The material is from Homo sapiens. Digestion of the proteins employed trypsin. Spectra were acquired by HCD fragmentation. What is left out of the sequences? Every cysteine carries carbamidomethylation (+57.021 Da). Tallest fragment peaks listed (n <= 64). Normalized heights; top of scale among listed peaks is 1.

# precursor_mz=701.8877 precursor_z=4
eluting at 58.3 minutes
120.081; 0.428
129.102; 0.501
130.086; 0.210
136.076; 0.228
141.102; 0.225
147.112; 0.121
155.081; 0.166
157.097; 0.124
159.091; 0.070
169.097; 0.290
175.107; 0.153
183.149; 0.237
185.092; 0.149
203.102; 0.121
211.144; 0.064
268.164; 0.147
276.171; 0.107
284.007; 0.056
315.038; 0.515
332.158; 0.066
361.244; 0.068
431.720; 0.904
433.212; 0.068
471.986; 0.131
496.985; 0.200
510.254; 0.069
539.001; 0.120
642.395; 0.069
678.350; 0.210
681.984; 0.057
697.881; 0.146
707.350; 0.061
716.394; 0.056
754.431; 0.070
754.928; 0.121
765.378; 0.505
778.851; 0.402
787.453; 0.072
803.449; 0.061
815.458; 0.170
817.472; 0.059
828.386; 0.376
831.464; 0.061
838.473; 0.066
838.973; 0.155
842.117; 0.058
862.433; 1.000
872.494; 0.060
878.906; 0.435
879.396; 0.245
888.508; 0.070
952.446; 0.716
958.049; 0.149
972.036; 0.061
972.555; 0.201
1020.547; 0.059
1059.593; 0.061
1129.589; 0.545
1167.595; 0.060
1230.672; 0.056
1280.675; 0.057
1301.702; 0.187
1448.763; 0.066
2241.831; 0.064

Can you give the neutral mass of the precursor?
Multiplying (m/z − 1.00728) by 4 gives a neutral mass of 2803.522 Da.

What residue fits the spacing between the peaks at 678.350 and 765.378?
Peak-to-peak difference 87.028; matches serine (S), residue mass 87.032.

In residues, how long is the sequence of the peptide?
Residue count: 25.

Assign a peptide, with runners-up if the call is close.
APIFMRVPFLEFKVPGIPSGMETLK
Confidence: confident, 99%
Next best: none found

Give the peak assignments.
147.11	y1
361.24	y3
678.35	y6
765.38	y7
862.43	y8
431.72	y8++
1129.59	y11
169.10	b2
716.39	b6
815.46	b7
1059.59	b9
1301.70	b11
1448.76	b12
838.47	b14++
129.10	y1-H2O
130.09	y1-NH3
141.10	a2
155.08	internal PG
157.10	internal PS-CO
183.15	internal PI-CO
185.09	internal PS
211.14	internal PI
268.16	internal PGI
276.17	internal FK
120.08	imm. F

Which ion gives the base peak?
Peak at m/z 862.433, assigned y8: the last 8 residues (PSGMETLK), charge 1+.

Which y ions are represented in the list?
y1, y3, y6, y7, y8 and y11.

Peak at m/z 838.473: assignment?
m/z 838.473 is b14++: the first 14 residues (APIFMRVPFLEFKV), charge 2+.